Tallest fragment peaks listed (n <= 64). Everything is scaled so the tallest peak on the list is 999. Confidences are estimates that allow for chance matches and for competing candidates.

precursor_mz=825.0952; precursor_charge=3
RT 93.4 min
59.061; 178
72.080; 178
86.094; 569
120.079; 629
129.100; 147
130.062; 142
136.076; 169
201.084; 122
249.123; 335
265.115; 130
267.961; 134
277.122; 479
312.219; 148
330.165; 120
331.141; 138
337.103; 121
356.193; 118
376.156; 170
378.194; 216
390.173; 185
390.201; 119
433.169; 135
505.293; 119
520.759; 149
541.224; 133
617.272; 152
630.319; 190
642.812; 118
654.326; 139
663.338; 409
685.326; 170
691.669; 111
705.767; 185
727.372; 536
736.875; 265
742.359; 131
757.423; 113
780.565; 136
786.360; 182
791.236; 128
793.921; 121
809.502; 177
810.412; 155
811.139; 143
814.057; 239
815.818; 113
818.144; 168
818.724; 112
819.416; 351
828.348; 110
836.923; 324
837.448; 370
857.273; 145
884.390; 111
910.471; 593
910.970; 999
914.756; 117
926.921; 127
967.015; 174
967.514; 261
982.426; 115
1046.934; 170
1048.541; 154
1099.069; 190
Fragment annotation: 630.319: y(6), 727.372: y(7) +P, 663.338: y(12)(2+), 736.875: y(13)(2+) +F, 836.923: y(15)(2+) +SL, 910.471: y(16)(2+) +F, 967.015: y(17)(2+) +L, 1048.541: y(18)(2+) +Y, 1099.069: y(19)(2+) +T, 277.122: b(2) +FE, 541.224: b(4) +TY, 654.326: b(5) +L, 837.448: y(8)-H2O, 249.123: a(2), 819.416: parent-NH3(3+), 201.084: internal AE, 86.094: imm L/I, 120.079: imm F, 136.076: imm Y, 910.970: y(16)(2+) isotope, 967.514: y(17)(2+) isotope
ID: FETYLFSLFNENLKPGPTAER (strong, 90%)
PTMs: none
Theoretical neutral mass: 2472.2325 Da
Precursor error: +12.6 ppm
Share of listed intensity explained: 54%
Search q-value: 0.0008
Protein match: glucan endo-1,3-beta-D-glucosidase (L484_000600, W9QMR0)
Residues: 118-138
Observed mass: 2472.264 Da
Order not shown by the fragments: F1-E2, S7-L8, N10-K14, G16-R21

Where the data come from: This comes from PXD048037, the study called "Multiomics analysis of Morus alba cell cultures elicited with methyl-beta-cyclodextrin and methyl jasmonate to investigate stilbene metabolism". The sample derives from Morus alba. Sample conditions: material: suspension culture cells; extract: total protein, phenol extraction, tryptic digest; treatment: control (unelicited); time: 24 h. Digestion enzyme: trypsin. Run on 6550 iFunnel Q-TOF LC/MS, fragmented with CID.